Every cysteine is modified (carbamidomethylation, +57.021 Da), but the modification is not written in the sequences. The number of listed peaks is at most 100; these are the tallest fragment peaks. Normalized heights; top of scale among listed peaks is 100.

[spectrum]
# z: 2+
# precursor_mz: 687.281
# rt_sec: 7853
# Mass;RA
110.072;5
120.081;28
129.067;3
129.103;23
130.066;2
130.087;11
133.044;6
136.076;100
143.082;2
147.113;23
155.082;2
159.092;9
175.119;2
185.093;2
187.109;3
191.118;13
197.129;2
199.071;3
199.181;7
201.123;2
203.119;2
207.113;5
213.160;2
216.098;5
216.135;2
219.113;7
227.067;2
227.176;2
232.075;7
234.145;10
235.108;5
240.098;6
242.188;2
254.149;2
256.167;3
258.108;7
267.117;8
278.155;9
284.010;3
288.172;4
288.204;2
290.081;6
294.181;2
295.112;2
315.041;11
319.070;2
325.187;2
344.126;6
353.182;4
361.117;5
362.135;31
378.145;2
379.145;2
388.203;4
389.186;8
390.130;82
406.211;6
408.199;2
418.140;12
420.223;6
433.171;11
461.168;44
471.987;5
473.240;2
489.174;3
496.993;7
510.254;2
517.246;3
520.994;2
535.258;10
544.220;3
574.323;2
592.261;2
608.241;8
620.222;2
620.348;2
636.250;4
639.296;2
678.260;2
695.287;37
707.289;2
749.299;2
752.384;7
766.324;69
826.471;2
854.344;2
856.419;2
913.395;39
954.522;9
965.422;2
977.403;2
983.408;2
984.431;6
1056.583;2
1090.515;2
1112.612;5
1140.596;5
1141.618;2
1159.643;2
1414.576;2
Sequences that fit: {"(pyro)-QDYAFACEQMK": 0.99}
Chemical formula: C59H84N14O20S2; Monoisotopic mass: 1372.5428 Da; Share of listed intensity explained: 75%; Backbone bonds with an ion: 9 of 10; From protein: Leukocyte receptor cluster member 8 (LENG8, Q96PV6); Taxon: Homo sapiens; Measured neutral mass: 1372.547 Da; Order taken from the database: Q1-D2
Fragment matches:
y1 +K	147.113
y2 +M	278.155
y3 +Q	406.211
y4 +E	535.258
y5 +C	695.287
y6 +A	766.324
y7 +F	913.395
y8 +A	984.431
b2 +(pyro)-QD	227.067
b3 +Y	390.130
b4 +A	461.168
b5 +F	608.241
y1-18	129.103
y1-17	130.087
y3-18	388.203
y3-17	389.186
y4-18	517.246
y6-17	749.299
a2	199.071
a3	362.135
a4	433.171
internal AF-28	191.118
internal YA-28	207.113
internal AF	219.113
internal AC	232.075
internal YA	235.108
internal EQ-18	240.098
internal EQ	258.108
internal CE	290.081
internal ACE	361.117
internal FAC	379.145
internal CEQ	418.140
internal ACEQ	489.174
Imm-F	120.081
Imm-C(cam)	133.044
Imm-Y	136.076

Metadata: Material from Homo sapiens was analysed. Recorded for this sample: strain: HEK293T; material: cells; method: Q Exactive, data-dependent MS/MS. The proteins underwent trypsin digestion. Ions fragmented via HCD.